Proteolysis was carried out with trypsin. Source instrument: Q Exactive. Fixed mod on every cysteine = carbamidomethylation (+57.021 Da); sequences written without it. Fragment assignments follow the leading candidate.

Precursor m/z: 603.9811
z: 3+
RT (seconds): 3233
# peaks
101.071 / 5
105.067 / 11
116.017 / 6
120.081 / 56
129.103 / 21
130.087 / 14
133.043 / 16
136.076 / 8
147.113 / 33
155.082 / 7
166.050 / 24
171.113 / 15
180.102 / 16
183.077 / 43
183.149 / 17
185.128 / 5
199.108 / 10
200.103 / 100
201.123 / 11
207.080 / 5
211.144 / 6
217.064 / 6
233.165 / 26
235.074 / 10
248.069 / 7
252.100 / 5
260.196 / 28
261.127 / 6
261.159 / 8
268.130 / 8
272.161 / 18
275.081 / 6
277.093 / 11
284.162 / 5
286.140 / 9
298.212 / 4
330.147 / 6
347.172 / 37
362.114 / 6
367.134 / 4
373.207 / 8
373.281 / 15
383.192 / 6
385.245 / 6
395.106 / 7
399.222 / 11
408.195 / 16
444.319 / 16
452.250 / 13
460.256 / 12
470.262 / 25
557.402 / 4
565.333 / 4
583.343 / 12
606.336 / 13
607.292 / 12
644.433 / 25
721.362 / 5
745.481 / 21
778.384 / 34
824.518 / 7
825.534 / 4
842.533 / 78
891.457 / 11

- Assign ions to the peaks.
  Imm-Q 101.071, Imm-F 120.081, y1-H2O 129.103, y1-NH3 130.087, Imm-C(cam) 133.043, y1 147.113, int PT-CO 171.113, b2-NH3 183.077, int LA 185.128, int PT 199.108, b2 200.103, int SL 201.123, int M(ox)S-CO 207.080, int M(ox)S-H2O 217.064, int FI-CO 233.165, int M(ox)S 235.074, int SC 248.069, y2 260.196, int IM(ox) 261.127, int FI 261.159, int PTS-H2O 268.130, int SLA 272.161, int CN 275.081, int PTS 286.140, int LAI 298.212, b3-NH3 330.147, b3 347.172, int SCN 362.114, int TSLA 373.207, y3 373.281, int SLAI 385.245, int M(ox)SC 395.106, int PTSL 399.222, int FIM(ox) 408.195, y4 444.319, b4 460.256, int PTSLA 470.262, y5 557.402, int PTSLAI 583.343, b5 607.292, y6 644.433, y7 745.481, y8-H2O 824.518, y8 842.533

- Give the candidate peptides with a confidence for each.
  AQFIM(ox)SCNPTSLAILK
Confidence: 0.99

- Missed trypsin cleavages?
  No missed cleavages.

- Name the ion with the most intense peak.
  You are looking at b2 at m/z 200.103, which corresponds to the first 2 residues (AQ), charge 1+.